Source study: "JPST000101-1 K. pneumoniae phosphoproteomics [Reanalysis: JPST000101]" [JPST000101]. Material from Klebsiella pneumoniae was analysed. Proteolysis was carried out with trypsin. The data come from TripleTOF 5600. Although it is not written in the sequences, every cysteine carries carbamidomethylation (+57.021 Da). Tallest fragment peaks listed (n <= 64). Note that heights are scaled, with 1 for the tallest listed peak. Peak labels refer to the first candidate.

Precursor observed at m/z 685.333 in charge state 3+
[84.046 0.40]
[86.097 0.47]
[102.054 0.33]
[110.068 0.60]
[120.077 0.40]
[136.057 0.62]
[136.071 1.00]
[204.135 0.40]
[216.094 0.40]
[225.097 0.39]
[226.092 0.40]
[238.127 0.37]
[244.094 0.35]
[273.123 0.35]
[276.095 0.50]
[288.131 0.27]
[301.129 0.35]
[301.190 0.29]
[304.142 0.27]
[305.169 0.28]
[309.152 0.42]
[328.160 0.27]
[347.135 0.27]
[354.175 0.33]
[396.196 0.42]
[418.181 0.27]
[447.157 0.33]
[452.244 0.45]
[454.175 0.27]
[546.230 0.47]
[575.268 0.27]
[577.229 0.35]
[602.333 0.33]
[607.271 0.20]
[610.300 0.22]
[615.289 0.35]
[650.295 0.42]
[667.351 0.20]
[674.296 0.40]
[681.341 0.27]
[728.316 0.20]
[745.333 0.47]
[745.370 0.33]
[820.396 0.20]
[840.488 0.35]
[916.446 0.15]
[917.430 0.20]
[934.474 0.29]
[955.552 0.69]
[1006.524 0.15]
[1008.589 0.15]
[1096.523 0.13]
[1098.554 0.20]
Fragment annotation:
b(6) 546.230
imm(L/I) 86.097
b(8) 745.333
imm(Q-NH3) 84.046
y(2) 204.135
b(7) 674.296
b(4) 418.181
b(3) 347.135
b(7)-CH4SO 610.300
b(8)-NH3 728.316
y(8) 820.396
Best match: M(ox)QAAGAQAYLVNTGWNGTGK [fairly high]
Mods: oxidation on M1 | Intensity explained: 20% | Backbone bonds with an ion: 7 of 19 | Neutral mass: 2052.977 Da